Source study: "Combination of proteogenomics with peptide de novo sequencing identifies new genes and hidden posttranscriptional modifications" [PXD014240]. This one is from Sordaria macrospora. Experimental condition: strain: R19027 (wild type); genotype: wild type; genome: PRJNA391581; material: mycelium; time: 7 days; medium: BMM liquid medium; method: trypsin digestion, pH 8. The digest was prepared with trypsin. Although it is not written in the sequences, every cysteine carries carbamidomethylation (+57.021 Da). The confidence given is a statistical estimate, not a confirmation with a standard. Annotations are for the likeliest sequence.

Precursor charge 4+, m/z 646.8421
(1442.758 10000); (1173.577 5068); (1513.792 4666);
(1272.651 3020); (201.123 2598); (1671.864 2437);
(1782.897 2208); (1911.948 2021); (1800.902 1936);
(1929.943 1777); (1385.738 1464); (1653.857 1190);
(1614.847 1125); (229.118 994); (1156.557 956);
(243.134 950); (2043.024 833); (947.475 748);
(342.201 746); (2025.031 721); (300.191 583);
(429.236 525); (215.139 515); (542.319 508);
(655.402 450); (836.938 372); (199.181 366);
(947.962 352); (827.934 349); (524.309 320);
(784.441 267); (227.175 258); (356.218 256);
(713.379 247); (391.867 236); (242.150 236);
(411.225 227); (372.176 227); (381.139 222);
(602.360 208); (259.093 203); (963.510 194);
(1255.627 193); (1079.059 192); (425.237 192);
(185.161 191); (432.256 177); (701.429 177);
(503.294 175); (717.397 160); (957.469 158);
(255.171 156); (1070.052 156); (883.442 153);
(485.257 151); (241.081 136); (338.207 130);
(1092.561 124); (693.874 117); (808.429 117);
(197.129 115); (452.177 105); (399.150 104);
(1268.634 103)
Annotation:
m/z 432.256: y3+ +KER
m/z 717.397: y5+ +RE
m/z 1173.577: y9+
m/z 391.867: y9+++
m/z 1272.651: y10+ +V
m/z 1385.738: y11+ +I
m/z 1442.758: y12+ +G
m/z 1513.792: y13+ +A
m/z 1614.847: y14+ +T
m/z 1671.864: y15+ +G
m/z 1800.902: y16+ +E
m/z 1929.943: y17+ +E
m/z 2043.024: y18+ +L
m/z 201.123: b2+ +SL
m/z 300.191: b3+ +V
m/z 429.236: b4+ +E
m/z 542.319: b5+ +L
m/z 655.402: b6+ +L
m/z 784.441: b7+ +E
m/z 1156.557: y9-NH3+
m/z 1255.627: y10-NH3+
m/z 713.379: y12-NH3++
m/z 1653.857: y15-H2O+
m/z 1782.897: y16-H2O+
m/z 1911.948: y17-H2O+
m/z 2025.031: y18-H2O+
m/z 1070.052: y19-NH3++
m/z 411.225: b4-H2O+
m/z 524.309: b5-H2O+
m/z 197.129: internal VP
m/z 199.181: internal LL-CO
m/z 215.139: internal EL-CO
m/z 227.175: internal LL
m/z 229.118: internal VE
m/z 241.081: internal EE-H2O
m/z 242.150: internal AGI
m/z 243.134: internal EL
m/z 259.093: internal EE
m/z 338.207: internal ELL-H2O
m/z 342.201: internal LVE
m/z 356.218: internal ELL
m/z 372.176: internal LEE
m/z 485.257: internal ELLE
Assignment: SLVELLEEGTAGIVPETEREKER
Certainty: 99%
PTMs: none
Molecular formula: C110H186N30O41
Calculated mass: 2583.3392 Da
Explained intensity: 92%
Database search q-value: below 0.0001
Protein: CMP/dCMP-type deaminase domain-containing protein (SMACR_00718, A0A8S9A6B5)
Protein positions: 193-215
Taxon: Sordaria macrospora
Measured neutral mass: 2583.339 Da
Stretches of unproven order: S1-L2, P15-E18, R19-E20, K21-R23